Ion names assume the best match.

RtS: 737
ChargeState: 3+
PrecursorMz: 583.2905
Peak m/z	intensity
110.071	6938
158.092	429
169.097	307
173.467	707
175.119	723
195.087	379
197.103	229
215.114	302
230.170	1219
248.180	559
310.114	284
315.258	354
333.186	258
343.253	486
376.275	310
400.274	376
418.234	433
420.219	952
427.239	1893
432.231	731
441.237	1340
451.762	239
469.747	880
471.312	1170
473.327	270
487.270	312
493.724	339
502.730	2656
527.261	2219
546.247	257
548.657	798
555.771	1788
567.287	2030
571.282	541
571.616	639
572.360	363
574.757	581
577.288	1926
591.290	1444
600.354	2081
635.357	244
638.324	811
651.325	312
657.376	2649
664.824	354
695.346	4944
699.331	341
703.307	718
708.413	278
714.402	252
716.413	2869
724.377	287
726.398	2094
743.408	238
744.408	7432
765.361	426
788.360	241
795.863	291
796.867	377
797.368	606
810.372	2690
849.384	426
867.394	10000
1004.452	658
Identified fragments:
175.119  y1+ +R
333.186  y3+ +TG
420.219  y4+ +S
567.287  y5+ +F
638.324  y6+ +A
695.346  y7+ +G
810.372  y8+ +D
867.394  y9+ +G
1004.452  y10+ +H
502.730  y10++
546.247  y11++ +S
574.757  y12++ +G
703.307  y15++ +GAE
343.253  b1+ +(tmt)-I
400.274  b2+ +G
471.312  b3+ +A
600.354  b4+ +E
657.376  b5+ +G
744.408  b6+ +S
441.237  b7++ +H
469.747  b8++ +G
527.261  b9++ +D
555.771  b10++ +G
591.290  b11++ +A
664.824  b12++ +F
158.092  y1-NH3+
215.114  y2-NH3+
849.384  y9-H2O+
493.724  y10-H2O++
726.398  b6-H2O+
432.231  b7-H2O++
699.331  b13-H2O++
315.258  a1+
572.360  a4+
716.413  a6+
577.288  precursor-H2O+++
195.087  HG internal
310.114  HGD internal
110.071  imm H
230.170  cleaved tag
ID: (tmt)-IGAEGSHGDGAFSTGR
How sure: 0.99
Modified residues: a TMT 6/10/11-plex tag on the N-terminus
Formula: C70[13C]4H115N22[15N]O26
Precursor error: +0.5 ppm
Intensity explained: 86%
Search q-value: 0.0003
From protein: Uncharacterized protein (CTHT_0057380, G0SCI7)
Species: Chaetomium thermophilum
Order not shown by the fragments: T14-G15

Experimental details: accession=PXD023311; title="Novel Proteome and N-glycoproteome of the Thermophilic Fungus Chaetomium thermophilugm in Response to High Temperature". Species of origin: Thermochaetoides thermophila. Experimental condition: strain: CGMCC 3.17990; material: mycelium; medium: CCM medium; time: 3 days growth; temperature: 30, 50 and 55 °C mixed in one TMT set; fraction: 11. Digest: trypsin. Precursors were fragmented using HCD; instrument: Q Exactive Plus.